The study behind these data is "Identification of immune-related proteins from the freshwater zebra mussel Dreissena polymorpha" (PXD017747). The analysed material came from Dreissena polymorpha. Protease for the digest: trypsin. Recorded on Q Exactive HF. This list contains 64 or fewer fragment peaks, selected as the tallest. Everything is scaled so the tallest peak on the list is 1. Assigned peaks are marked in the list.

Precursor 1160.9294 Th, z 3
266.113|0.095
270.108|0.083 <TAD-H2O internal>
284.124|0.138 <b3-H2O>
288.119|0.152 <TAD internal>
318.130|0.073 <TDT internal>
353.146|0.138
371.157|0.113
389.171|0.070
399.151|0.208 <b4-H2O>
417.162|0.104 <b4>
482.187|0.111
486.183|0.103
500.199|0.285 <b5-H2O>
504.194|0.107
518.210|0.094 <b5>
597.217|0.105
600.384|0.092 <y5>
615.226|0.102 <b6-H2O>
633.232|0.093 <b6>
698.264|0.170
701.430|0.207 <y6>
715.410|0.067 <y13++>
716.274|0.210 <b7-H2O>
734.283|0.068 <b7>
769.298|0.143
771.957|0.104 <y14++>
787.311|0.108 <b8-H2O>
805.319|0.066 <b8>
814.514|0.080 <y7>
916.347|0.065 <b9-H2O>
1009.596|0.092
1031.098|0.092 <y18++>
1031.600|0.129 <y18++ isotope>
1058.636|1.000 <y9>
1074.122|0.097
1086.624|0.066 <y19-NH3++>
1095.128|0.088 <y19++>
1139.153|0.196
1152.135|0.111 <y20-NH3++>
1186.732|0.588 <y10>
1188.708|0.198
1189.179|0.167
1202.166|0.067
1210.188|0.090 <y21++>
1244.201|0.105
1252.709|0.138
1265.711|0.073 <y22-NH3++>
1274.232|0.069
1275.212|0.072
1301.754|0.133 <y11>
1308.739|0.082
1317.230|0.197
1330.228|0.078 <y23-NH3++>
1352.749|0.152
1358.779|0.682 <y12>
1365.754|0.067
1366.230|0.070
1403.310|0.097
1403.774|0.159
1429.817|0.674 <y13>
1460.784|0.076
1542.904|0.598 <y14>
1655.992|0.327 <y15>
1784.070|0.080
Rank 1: ETADTDTAEQVMQSFK[Carbamyl]ILAGDKPFITAQILR
Chance of being right: 70%
Measured neutral mass: 3479.766 Da